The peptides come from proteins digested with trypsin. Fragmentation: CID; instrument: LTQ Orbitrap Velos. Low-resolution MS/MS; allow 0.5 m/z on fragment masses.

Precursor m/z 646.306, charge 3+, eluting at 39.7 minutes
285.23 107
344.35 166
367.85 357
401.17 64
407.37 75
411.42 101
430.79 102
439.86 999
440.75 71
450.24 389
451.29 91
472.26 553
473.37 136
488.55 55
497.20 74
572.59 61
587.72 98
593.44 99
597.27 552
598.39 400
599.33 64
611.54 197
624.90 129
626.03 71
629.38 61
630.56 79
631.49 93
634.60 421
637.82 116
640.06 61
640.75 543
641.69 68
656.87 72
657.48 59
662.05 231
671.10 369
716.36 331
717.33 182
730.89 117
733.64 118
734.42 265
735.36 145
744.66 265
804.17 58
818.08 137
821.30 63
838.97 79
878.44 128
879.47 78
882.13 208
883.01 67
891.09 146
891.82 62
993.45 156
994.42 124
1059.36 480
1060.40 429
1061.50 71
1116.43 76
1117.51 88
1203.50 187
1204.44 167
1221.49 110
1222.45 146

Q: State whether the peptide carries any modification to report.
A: Yes. What should be reported: a TMT 6/10/11-plex tag on the N-terminus and N-ethylmaleimide on C5.

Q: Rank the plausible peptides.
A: [TMT6plex]-NQPFC[Nethylmaleimide]DGSHFFQR 99%

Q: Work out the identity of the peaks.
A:
| m/z | ion |
|---|---|
| 285.23 | y2-H2O or b3^2 |
| 344.35 | b1 |
| 367.85 | y5^2 |
| 411.42 | y6^2 |
| 430.79 | y7-H2O^2 |
| 439.86 | y7^2 |
| 450.24 | y3 |
| 451.29 | y3 13C |
| 472.26 | b2 |
| 473.37 | b2 13C |
| 497.20 | y8^2 |
| 593.44 | b8-H2O^2 |
| 597.27 | y4 |
| 611.54 | y9^2 |
| 671.10 | b9^2 |
| 716.36 | b4 |
| 733.64 | y11^2 |
| 734.42 | y5 |
| 735.36 | y5 13C |
| 744.66 | b10^2 |
| 818.08 | b11^2 |
| 821.30 | y6 |
| 878.44 | y7 |
| 879.47 | y7 13C |
| 882.13 | b12^2 |
| 993.45 | y8 |
| 994.42 | y8 13C |
| 1059.36 | b6 |
| 1116.43 | b7 |
| 1203.50 | b8 |
| 1204.44 | b8 13C |
| 1221.49 | y9 |

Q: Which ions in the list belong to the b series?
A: b1, b2, b4, b6, b7, b8, b9, b10, b11 and b12.

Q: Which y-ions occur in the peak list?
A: y3, y4, y5, y6, y7, y8, y9 and y11.

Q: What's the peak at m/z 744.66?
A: The annotation at m/z 744.66 is b10^2, which stands for the first 10 residues (NQPFCDGSHF), charge 2+.

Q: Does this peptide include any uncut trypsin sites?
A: Missed cleavages: none.